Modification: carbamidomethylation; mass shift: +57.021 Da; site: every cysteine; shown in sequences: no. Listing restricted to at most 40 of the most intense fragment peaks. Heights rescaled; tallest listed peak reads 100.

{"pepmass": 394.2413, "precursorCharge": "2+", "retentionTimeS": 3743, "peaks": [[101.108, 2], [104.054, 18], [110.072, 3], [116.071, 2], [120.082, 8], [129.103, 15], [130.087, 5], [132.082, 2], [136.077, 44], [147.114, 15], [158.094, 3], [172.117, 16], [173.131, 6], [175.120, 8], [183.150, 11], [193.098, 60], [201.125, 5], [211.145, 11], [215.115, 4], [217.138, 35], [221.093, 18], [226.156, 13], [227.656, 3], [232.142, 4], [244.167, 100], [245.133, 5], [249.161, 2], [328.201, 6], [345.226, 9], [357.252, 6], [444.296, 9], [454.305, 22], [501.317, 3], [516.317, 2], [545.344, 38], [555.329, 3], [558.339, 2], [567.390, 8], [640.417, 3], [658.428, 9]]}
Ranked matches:
* GYIPLPK (very strong)
PTMs: none
Chemical formula: C39H62N8O9
Precursor mass error: +5.2 ppm
Bonds covered: 5 of 6
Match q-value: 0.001
From protein: 2-dehydropantolactone reductase (CAALFM_C306860CA, Q5ADM5)
Order taken from the database: G1-Y2
Identified fragments: {"101.11": "imm. K", "129.10": "y1-H2O", "130.09": "y1-NH3", "136.08": "imm. Y", "147.11": "y1", "183.15": "int IP-CO", "193.10": "a2", "211.15": "int IP", "221.09": "b2", "226.16": "y2-H2O", "227.66": "y4²⁺", "244.17": "y2", "357.25": "y3", "454.31": "y4", "567.39": "y5"}
Probable second peptide in the scan: MLTVLGR, charge 2, m/z 395.24; its peaks: y1 175.12, y2 232.14, b2 245.13, y3 345.23, y4 444.30, y5 545.34, b5 558.34, y6 658.43

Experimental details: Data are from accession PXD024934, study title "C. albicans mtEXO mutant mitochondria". The sample was taken from Candida albicans. Experimental condition: material: isolated mitochondria; extract: FASP trypsin digest. Proteolysis was carried out with trypsin. The measurements used LTQ Orbitrap Elite as the mass spectrometer and HCD for fragmentation.